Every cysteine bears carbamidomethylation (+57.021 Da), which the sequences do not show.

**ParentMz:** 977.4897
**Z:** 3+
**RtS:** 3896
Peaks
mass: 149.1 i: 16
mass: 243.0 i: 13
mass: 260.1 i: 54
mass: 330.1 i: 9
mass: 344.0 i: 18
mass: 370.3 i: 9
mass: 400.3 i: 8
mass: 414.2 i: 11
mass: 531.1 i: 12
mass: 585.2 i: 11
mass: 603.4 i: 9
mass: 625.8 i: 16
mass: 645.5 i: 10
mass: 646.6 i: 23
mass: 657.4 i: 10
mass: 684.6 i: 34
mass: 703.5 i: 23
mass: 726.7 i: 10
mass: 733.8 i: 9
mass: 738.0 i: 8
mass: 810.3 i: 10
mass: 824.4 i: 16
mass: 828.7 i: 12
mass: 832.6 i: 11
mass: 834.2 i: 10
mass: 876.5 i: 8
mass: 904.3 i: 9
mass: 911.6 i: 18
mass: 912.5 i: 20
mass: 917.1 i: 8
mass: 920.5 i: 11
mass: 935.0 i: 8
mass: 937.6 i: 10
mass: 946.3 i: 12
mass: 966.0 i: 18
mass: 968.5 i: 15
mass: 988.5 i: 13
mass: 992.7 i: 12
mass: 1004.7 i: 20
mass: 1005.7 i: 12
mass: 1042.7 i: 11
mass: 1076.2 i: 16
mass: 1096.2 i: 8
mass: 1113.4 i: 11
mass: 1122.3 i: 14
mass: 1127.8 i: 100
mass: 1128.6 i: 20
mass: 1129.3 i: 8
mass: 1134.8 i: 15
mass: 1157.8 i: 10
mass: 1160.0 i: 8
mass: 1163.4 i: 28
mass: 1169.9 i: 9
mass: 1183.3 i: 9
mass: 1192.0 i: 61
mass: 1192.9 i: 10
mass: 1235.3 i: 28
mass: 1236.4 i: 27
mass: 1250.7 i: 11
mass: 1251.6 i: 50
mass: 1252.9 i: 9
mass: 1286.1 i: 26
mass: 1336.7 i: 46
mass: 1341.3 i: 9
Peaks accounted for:
- 260.1: b2
- 703.5: y6
- 832.6: y7
- 966.0: y17^2
- 1004.7: y9
- 1005.7: y9 M+1
- 1127.8: y20^2
- 1163.4: y21^2
- 1192.0: y22^2
- 1235.3: y23^2
- 1286.1: y24^2
Possible peptides:
1. MQTTSGAPILRQDLGVEETAESDNIVR (90%)
PTMs: none; Matched intensity: 34%; Bond coverage: 10 of 26; Precursor neutral mass: 2929.447 Da

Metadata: The origin of the sample is Methylorubrum extorquens PA1. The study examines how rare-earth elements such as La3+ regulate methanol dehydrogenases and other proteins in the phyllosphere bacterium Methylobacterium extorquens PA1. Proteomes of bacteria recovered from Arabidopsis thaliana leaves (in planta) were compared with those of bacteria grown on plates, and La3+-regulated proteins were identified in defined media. Recorded for this sample: strain: PA1; material: bacterial cells. Cleavage enzyme: trypsin. The instrument was Orbitrap Fusion, and the fragmentation method was HCD. MS2 resolution: low (0.5 m/z tolerance).